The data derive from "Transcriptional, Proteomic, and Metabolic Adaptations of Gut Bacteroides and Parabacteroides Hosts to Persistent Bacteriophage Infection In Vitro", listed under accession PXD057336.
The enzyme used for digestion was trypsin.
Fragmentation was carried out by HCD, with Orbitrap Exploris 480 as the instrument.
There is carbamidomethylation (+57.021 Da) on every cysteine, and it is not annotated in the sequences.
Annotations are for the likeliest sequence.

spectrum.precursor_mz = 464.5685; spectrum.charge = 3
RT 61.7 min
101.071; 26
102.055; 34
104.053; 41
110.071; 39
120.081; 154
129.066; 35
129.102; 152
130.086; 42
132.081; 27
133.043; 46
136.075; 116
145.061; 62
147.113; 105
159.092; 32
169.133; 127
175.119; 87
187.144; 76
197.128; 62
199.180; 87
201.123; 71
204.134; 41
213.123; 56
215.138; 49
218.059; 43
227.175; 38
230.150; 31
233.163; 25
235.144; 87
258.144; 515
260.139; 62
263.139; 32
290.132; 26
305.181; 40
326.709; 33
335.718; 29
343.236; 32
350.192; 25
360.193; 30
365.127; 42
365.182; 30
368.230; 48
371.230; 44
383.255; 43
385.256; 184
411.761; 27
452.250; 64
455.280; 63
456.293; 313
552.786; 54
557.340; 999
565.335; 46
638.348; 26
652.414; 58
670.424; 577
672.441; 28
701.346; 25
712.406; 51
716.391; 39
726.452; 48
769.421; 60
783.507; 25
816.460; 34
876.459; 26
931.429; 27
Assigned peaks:
101.071,immonium Q
110.071,immonium H
129.102,y1-18
130.086,y1-17
136.075,immonium Y
147.113,y1
159.092,immonium W
260.139,a2
552.786,y9(2+)
638.348,y5
876.459,y7
Leading candidate: TWDITHYQSLK
Confidence in the match: 0.90
Formula: C64H94N16O19
Theoretical neutral mass: 1390.6881 Da
Matched intensity: 12%
Backbone bonds with an ion: 4 of 10
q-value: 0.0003
Precursor neutral mass: 1390.684 Da
Order not shown by the fragments: T1-W2, D3-I4, T5-H6, Y7-L10